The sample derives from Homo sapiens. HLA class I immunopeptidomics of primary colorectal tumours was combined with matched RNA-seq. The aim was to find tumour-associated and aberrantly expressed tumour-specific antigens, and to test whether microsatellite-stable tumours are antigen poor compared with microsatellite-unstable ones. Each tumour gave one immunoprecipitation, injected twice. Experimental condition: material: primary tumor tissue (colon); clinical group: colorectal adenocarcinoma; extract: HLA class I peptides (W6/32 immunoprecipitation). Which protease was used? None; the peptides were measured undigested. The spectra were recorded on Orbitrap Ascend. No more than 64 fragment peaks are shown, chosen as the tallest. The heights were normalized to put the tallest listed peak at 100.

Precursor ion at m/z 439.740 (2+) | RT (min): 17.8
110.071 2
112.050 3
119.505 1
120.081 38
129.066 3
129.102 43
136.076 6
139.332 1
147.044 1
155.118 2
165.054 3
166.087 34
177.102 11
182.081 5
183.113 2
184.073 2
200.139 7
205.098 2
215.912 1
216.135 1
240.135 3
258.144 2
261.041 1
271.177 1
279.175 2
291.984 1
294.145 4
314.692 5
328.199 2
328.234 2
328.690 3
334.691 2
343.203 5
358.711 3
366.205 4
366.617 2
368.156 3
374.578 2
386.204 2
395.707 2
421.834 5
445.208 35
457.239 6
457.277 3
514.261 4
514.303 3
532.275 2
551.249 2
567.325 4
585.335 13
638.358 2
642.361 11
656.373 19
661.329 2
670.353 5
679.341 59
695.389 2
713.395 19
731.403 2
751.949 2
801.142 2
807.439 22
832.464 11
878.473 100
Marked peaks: y1 (166.087), y3 (294.145), y6 (551.249), y7 (679.341), y8 (807.439), b2 (200.139), b3 (328.234), b4 (457.277), b5 (514.303), b6 (585.335), b7 (656.373), b7++ (328.690), b8 (713.395), y2-H2O (205.098), y7-H2O (661.329), y8-NH3++ (395.707), b2-NH3 (183.113), b6-H2O (567.325), b7-H2O (638.358), b8-H2O (695.389), precursor (878.473), int(GA) (129.066), int(KE-H2O) (240.135), int(KE) (258.144), int(KEGA) (386.204), imm. F (120.081)
Sequence: AKKEGAAGF
ID confidence: 0.99
Calculated monoisotopic mass: 877.4658 Da | Bonds covered: 8 of 8 | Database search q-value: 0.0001 | From protein: Intermembrane lipid transfer protein VPS13C (VPS13C, Q709C8) | Position in protein: 3543-3551 | Organism: Homo sapiens